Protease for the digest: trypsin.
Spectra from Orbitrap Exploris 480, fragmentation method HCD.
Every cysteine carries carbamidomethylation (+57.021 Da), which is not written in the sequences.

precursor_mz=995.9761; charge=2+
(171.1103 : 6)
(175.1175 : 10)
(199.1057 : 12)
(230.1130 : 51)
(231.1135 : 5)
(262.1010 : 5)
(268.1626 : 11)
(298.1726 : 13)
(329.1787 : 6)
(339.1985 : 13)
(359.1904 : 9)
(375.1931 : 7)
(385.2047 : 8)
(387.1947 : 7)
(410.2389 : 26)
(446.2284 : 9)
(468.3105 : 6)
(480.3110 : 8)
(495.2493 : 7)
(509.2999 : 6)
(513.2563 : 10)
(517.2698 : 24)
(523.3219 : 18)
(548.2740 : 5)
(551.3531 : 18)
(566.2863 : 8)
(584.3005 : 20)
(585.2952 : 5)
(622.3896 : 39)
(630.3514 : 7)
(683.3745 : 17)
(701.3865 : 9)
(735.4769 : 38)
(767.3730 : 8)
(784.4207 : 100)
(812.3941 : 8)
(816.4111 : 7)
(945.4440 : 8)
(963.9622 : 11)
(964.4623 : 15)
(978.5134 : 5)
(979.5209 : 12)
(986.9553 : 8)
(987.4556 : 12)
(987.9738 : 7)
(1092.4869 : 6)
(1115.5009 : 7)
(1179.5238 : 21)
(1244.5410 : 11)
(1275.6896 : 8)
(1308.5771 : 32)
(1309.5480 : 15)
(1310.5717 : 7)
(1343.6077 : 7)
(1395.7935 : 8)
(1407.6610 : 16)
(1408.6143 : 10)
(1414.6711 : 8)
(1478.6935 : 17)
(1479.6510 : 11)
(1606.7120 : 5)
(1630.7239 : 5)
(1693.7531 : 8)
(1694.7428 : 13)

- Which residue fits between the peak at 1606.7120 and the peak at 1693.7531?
  The peaks are 87.0411 apart, matching serine (S) with residue mass 87.0320.

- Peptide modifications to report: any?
  Yes, report oxidation on M10.

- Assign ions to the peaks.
  175.1175 = y1; 375.1931 = y3; 446.2284 = y4; 517.2698 = y5; 630.3514 = y6; 701.3865 = y7; 816.4111 = y8; 1092.4869 = y10; 1179.5238 = y11; 1308.5771 = y12; 1478.6935 = y14; 1606.7120 = y15; 1693.7531 = y16; 945.4440 = y18(2+); 199.1057 = b2; 298.1726 = b3; 385.2047 = b4; 513.2563 = b5; 584.3005 = b6; 683.3745 = b7; 812.3941 = b8; 1414.6711 = y14-CH4SO; 495.2493 = b5-H2O; 566.2863 = b6-H2O; 171.1103 = a2; 963.9622 = precursor-CH4SO(2+); 986.9553 = precursor-H2O(2+); 987.4556 = precursor-NH3(2+); 964.4623 = precursor-CH4SO(2+) isotope; 1694.7428 = y16 isotope

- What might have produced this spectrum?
    TPVSQAVESM[Oxidation]EDAIAAAER (prob. 99%)

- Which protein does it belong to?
  Carbamoyl-phosphate synthase, large subunit (HMPREF2531_00564, A0A139LT86, Bacteroides intestinalis), residues 141 to 159 (other genes whose proteins hold it: 1).

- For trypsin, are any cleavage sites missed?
  Zero.